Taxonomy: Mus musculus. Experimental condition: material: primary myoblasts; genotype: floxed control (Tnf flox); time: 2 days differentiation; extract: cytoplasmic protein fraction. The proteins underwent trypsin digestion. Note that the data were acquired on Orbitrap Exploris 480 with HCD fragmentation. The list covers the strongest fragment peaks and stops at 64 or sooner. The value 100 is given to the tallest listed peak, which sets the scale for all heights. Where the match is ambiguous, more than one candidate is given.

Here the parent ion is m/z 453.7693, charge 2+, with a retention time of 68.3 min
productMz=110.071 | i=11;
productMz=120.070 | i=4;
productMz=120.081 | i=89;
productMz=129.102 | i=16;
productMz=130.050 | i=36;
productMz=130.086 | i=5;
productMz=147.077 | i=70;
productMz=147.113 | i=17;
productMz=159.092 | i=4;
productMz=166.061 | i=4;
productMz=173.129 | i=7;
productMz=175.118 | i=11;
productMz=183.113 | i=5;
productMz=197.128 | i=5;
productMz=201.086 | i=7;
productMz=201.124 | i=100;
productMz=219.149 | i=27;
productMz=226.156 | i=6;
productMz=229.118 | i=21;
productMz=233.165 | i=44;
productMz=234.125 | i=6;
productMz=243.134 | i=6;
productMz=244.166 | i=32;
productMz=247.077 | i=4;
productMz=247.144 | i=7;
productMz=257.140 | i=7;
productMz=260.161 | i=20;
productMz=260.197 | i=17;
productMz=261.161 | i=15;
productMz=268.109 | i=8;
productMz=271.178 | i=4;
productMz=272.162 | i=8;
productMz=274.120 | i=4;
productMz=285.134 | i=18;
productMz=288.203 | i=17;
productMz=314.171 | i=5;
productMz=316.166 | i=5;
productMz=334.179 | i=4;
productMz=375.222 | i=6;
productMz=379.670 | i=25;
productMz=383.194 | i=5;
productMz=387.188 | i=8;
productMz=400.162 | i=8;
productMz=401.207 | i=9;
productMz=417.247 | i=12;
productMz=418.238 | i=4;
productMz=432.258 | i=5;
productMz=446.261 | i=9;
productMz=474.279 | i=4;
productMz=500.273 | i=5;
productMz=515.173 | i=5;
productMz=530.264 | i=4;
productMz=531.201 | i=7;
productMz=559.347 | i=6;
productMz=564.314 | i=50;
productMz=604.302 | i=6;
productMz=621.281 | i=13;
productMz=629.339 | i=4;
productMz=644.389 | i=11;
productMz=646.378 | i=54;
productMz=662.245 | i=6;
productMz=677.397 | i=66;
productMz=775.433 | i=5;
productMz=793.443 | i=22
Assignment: LFSLADLK [99%]
PTMs: none
Chemical formula: C43H71N9O12
Theoretical neutral mass: 905.5222 Da
Mass error: +2.0 ppm
Cleavages seen: 7 of 7
Species: Mus musculus
Residues the ladder does not order: none
Annotation: 120.081 (Imm-F) | 129.102 (y1-H2O) | 130.086 (y1-NH3) | 147.113 (y1) | 233.165 (a2) | 260.197 (y2) | 261.161 (b2) | 272.162 (internal SLA) | 375.222 (y3) | 387.188 (internal SLAD) | 446.261 (y4) | 559.347 (y5) | 646.378 (y6) | 775.433 (y7-H2O) | 793.443 (y7)